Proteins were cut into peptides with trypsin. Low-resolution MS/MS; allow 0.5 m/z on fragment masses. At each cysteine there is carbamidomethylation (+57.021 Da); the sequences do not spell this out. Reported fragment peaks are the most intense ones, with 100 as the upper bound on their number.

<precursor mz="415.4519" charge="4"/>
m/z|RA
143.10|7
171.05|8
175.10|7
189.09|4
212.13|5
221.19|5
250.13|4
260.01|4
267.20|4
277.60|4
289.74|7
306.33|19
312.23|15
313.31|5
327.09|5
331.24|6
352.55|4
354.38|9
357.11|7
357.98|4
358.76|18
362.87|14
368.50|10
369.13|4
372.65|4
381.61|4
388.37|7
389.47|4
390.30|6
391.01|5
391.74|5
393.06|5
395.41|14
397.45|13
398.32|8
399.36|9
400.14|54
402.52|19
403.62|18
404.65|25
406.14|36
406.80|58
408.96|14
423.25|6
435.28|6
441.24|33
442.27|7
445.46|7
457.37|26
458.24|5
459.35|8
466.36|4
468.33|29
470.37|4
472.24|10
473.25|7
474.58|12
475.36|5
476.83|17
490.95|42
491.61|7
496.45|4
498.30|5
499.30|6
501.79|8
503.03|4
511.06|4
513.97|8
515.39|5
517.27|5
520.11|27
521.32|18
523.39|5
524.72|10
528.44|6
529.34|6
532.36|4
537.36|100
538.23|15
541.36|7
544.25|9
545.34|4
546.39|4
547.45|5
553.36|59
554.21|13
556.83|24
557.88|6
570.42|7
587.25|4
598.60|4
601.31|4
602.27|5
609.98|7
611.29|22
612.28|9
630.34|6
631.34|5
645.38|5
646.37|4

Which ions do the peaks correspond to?
171.05 b2-H2O | 175.10 y1 | 189.09 b2 | 306.33 y5^2 | 312.23 y2 | 354.38 b6^2 | 362.87 y6^2 | 441.24 y3 | 442.27 y3 13C | 459.35 b8-H2O^2 | 476.83 y8^2 | 490.95 y12^3 | 524.72 b9^2 | 553.36 b10^2 | 611.29 y5 | 612.28 y5 13C

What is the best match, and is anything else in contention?
TSHHDEDLIGIEHR
Chance of being right: 99%

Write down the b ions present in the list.
b2, b6, b9 and b10.

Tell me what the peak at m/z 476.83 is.
m/z 476.83 is y8^2: the last 8 residues (DLIGIEHR), charge 2+.

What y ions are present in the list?
y1, y2, y3, y5, y6, y8 and y12.

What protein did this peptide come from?
SH3 domain-containing protein (A0A8W8LDU3), residues 667 to 680; number of other genes with the same peptide: 3.